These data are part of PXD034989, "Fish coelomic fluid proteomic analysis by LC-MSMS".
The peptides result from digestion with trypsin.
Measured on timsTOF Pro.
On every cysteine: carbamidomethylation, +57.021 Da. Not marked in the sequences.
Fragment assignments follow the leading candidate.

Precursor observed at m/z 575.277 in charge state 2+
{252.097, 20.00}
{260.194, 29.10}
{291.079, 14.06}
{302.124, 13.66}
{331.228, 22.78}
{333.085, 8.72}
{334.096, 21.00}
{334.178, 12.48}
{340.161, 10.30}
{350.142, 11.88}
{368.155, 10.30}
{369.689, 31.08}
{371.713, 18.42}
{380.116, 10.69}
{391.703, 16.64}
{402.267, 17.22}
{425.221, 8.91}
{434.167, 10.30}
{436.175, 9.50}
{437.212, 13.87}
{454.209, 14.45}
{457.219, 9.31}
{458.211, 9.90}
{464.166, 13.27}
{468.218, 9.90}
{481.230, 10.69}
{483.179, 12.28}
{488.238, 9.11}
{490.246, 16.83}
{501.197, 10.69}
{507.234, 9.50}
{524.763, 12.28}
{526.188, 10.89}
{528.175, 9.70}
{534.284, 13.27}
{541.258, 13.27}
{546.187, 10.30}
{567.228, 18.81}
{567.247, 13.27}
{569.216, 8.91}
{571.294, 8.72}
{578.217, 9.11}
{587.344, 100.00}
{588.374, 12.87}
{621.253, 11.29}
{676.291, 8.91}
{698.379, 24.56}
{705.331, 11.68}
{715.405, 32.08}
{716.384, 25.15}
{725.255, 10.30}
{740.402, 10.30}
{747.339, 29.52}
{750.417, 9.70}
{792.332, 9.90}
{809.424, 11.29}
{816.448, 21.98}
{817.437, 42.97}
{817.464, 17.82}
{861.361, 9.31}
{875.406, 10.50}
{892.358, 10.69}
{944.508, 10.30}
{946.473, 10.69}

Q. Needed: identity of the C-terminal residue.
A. K, that is, lysine.

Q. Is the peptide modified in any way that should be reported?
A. Yes, specifically oxidation on M3.

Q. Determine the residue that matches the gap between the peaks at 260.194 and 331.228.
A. The separation is 71.034, consistent with alanine (A) at residue mass 71.037.

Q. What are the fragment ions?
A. 260.194 = y2, 331.228 = y3, 402.267 = y4, 587.344 = y6, 715.405 = y7, 816.448 = y8, 698.379 = y7-NH3, 434.167 = int. M(ox)TQG

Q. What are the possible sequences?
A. ADM(ox)TQGQAALK
Match probability: 99%

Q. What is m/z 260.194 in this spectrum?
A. m/z 260.194 is identified as y2, representing the last 2 residues (LK), charge 1+.

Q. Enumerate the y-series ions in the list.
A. y2, y3, y4, y6, y7 and y8.